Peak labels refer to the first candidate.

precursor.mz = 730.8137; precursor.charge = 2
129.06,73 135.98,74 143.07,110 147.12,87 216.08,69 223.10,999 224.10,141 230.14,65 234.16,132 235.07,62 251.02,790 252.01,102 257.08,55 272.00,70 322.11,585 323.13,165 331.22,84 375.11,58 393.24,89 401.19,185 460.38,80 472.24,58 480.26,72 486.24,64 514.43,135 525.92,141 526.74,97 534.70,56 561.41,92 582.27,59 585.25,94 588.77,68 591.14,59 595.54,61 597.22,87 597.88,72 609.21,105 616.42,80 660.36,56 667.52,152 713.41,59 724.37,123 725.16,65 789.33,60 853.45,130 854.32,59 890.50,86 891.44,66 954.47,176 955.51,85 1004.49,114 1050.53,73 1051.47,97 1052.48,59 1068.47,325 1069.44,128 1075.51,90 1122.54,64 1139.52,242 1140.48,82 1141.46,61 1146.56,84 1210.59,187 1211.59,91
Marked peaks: y(1)-H2O 129.06 | immonium Y 135.98 | y(1) 147.12 | y(2)-H2O 216.08 | a(2) 223.10 | y(2) 234.16 | b(2) 251.02 | b(3) 322.11 | b(4)-H2O 375.11 | b(4) 393.24 | y(4) 480.26 | y(9)-H2O(2+) 525.92 | y(9)(2+) 534.70 | y(10)-H2O(2+) 561.41 | y(5) 609.21 | y(6) 724.37 | y(7) 853.45 | y(7) M+1 854.32 | y(8) 954.47 | y(8) M+1 955.51 | y(9)-H2O 1050.53 | y(9)-NH3 1051.47 | y(9)-NH3 M+1 1052.48 | y(9) 1068.47 | y(9) M+1 1069.44 | y(10)-NH3 1122.54 | y(10) 1139.52 | y(10) M+1 1140.48 | y(11) 1210.59 | y(11) M+1 1211.59
Candidate sequences:
  SYAANTEDEM[Oxidation]VSK, probability 99%
Modifications: oxidation on M10
Chemical formula: C59H93N15O26S
Theoretical neutral mass: 1459.6137 Da
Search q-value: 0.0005
Protein match: A-type ATP synthase subunit F (atpF, F4BZ03)
Location: 23-35
Precursor neutral mass: 1459.613 Da

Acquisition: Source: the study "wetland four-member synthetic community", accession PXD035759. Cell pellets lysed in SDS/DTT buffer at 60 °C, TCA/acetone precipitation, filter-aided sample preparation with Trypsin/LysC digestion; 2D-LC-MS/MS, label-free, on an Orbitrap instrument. Recorded for this sample: organism: Ruminiclostridium cellulolyticum + Desulfovibrio vulgaris + Methanospirillum hungatei + Methanosaeta concilii; strain: H10 + Hildenborough + JF-1 + GP6; material: cells (quad-culture cell pellet); medium: modified VM medium with 10 g/L cellulose. Peptides were generated by digestion with trypsin. Precursors were fragmented using HCD; instrument: LTQ Orbitrap Elite. Low-resolution MS/MS; allow 0.5 m/z on fragment masses.